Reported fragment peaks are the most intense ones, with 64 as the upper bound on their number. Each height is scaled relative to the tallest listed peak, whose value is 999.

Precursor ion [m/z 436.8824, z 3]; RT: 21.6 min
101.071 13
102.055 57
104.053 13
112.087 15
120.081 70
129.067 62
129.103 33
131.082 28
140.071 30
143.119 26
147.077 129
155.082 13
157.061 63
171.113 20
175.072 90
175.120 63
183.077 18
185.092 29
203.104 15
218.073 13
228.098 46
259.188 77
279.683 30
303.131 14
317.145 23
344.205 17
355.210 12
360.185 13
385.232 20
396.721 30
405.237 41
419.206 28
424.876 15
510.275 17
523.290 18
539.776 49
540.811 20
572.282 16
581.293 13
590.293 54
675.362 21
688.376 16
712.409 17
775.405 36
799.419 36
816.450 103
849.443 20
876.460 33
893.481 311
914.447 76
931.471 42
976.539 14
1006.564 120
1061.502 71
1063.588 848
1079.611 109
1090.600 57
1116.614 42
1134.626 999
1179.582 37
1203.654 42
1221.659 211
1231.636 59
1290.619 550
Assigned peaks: [(102.06, "a1"), (112.09, "imm R-NH3"), (120.08, "imm F"), (175.12, "y1"), (203.10, "a2"), (279.68, "y4 2+"), (344.21, "y5 2+"), (360.19, "y8 3+"), (385.23, "y3-NH3"), (539.78, "y8 2+"), (581.29, "y9-H2O 2+"), (590.29, "y9 2+"), (799.42, "y6-NH3"), (816.45, "y6"), (914.45, "y7-NH3"), (931.47, "y7"), (1061.50, "y8-NH3"), (1179.58, "y9")]
Plausible peptides:
- ETFDEERRAR - highly likely
Modifications: none
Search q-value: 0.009
From protein: E3 ubiquitin-protein ligase SMURF1 (SMURF1, Q9HCE7)
Neutral mass: 1307.625 Da
Order taken from the database: R7-A9

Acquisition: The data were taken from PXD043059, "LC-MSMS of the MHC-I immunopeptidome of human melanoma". Sample origin: Homo sapiens. Conditions of this sample: extract: MHC class I immunoprecipitated peptides. Was there a digestion step? No, the peptides were measured without protease treatment. Spectra from orbitrap.